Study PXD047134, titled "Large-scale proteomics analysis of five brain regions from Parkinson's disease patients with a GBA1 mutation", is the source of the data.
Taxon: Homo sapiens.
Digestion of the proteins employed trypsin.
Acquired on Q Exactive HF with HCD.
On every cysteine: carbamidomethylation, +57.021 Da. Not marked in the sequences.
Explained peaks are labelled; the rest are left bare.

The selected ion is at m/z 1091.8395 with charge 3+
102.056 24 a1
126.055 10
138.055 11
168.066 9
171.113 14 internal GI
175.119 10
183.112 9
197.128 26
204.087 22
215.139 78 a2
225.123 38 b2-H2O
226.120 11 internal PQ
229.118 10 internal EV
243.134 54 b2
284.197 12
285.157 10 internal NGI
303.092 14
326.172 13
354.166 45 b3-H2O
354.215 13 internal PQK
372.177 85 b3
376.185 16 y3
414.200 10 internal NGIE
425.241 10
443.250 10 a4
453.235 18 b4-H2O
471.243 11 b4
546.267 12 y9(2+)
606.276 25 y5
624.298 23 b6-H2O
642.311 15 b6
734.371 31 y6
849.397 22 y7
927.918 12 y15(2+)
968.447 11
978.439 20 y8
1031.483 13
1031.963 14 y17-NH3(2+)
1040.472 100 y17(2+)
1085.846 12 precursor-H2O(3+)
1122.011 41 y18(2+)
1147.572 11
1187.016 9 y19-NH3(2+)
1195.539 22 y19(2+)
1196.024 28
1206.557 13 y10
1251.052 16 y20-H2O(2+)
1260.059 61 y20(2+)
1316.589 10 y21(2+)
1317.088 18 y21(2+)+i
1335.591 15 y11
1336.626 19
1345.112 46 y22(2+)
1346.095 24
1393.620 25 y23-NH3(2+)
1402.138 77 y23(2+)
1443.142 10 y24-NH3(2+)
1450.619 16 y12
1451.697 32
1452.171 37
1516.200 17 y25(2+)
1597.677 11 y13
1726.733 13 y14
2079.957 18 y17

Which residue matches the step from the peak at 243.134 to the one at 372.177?
It works out to 129.043, which fits glutamate (E) (residue mass 129.043).

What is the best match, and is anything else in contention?
ELEVNGIEFYPQKEFDEDLEDKTENDK (prob. 0.99)

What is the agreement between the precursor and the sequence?
The error is +2.5 ppm, given a calculated m/z of 1091.8368.

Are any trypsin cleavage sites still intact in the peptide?
The peptide has 2, after K13 and K22.

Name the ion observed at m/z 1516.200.
The ion observed at m/z 1516.200 is y25(2+). It represents the last 25 residues (EVNGIEFYPQKEFDEDLEDKTENDK), charge 2+.